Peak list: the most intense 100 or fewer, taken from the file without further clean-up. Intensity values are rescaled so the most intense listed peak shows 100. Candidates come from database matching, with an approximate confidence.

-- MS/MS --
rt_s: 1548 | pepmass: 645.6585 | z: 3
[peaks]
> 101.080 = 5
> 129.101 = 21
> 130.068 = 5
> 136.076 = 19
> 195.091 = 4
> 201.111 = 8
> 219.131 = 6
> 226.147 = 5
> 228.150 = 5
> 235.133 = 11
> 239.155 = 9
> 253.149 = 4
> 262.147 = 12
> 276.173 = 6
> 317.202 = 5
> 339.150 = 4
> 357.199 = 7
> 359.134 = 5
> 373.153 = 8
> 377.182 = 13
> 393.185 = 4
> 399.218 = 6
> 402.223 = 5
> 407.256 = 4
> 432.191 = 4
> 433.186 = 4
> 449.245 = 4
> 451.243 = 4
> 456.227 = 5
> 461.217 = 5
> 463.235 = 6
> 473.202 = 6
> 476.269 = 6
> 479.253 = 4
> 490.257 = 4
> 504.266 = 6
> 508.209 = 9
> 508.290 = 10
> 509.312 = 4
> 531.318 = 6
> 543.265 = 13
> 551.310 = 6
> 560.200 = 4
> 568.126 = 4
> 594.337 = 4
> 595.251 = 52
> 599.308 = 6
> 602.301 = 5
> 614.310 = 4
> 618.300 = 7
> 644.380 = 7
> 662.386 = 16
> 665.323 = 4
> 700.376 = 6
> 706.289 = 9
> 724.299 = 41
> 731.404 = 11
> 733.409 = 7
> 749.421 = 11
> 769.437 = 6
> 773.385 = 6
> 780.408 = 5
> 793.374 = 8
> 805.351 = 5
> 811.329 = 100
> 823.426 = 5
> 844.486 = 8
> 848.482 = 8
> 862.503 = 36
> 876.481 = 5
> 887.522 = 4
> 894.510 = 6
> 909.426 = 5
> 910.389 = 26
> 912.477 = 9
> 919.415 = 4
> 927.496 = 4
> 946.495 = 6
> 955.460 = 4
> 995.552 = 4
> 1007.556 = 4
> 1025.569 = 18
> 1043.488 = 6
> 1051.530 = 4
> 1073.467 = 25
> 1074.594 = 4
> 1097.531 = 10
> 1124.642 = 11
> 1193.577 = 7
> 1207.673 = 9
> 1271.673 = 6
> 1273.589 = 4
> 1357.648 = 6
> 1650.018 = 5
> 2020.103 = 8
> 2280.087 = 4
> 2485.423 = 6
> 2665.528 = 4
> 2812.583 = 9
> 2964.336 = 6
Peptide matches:
- FKSSVISIYVSESMDRS (99%)
PTMs: none
Taxon: Homo sapiens
Measured neutral mass: 1933.954 Da
Annotated peaks: 136.076 imm(Y) | 262.147 y2 | 276.173 b2 | 377.182 y3 | 508.209 y4 | 595.251 y5 | 662.386 b6 | 706.289 y6-H2O | 724.299 y6 | 731.404 b7-H2O | 749.421 b7 | 811.329 y7 | 844.486 b8-H2O | 862.503 b8 | 910.389 y8 | 1007.556 b9-H2O | 1025.569 b9 | 1073.467 y9 | 1124.642 b10 | 1273.589 y11

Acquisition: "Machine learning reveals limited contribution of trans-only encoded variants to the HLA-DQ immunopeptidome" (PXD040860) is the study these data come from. Organism: Homo sapiens. The sample: run type: fraction series; strain: IHW09052; material: HLA-homozygous B lymphoblastoid cells; medium: RPMI with 15% fetal bovine serum and sodium pyruvate; extract: HLA-DQ-bound peptides (SPVL3 antibody affinity eluate); fraction: RP-HPLC fraction 24. The peptides were analyzed without enzymatic digestion. Spectra from TripleTOF 5600.